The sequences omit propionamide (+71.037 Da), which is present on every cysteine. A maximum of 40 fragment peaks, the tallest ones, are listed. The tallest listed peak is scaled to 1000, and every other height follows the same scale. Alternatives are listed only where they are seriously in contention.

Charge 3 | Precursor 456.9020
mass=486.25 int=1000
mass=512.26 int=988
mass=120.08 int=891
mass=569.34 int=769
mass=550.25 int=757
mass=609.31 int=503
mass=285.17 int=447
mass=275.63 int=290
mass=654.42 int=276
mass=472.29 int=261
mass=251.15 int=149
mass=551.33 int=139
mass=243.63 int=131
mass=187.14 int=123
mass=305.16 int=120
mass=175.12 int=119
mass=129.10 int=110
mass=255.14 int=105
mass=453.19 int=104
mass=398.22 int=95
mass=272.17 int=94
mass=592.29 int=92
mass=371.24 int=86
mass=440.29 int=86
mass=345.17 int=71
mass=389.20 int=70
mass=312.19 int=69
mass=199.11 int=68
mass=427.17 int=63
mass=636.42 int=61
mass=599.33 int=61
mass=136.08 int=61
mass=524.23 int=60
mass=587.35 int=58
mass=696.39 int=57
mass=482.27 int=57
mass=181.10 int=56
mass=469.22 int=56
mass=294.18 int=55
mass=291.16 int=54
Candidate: IHFNPPLPMM(+15.99)R [50%] / IHFNPPLPM(+15.99)MR [45%]
The fragments leave the site open.
Protein: Amine oxidase [flavin-containing] B (MAOB, P56560)
Fragment annotation (best match): imm(F) = 120.08, y1 = 175.12, y4-CH4SO++ = 243.63, b2 = 251.15, y4++ = 275.63, b5++ = 305.16, b6-NH3++ = 345.17, y3-CH4SO = 389.20, b3 = 398.22, y3 = 453.19, y4-CH4SO = 486.25, b4 = 512.26, y4 = 550.25, b5-NH3 = 592.29, y5-CH4SO = 599.33, b5 = 609.31, y6-CH4SO = 696.39
Probable co-eluting peptide: TLKPTLFPTVPR [z=3] - y2 = 272.17, y3 = 371.24, b4 = 440.29, y4 = 472.29, y5 = 569.34, b6 = 654.42

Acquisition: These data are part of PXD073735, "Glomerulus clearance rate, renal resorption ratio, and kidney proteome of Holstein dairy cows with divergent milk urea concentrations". Organism of origin: Bos taurus. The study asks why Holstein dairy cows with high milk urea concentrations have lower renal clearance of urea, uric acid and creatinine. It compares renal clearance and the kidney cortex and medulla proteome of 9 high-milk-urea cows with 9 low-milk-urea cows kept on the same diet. Sample details: strain: German Holstein; material: kidney cortex and medulla; medium: total mixed ration, 15% crude protein. Proteolytic enzyme: trypsin. Instrument: Q Exactive HF.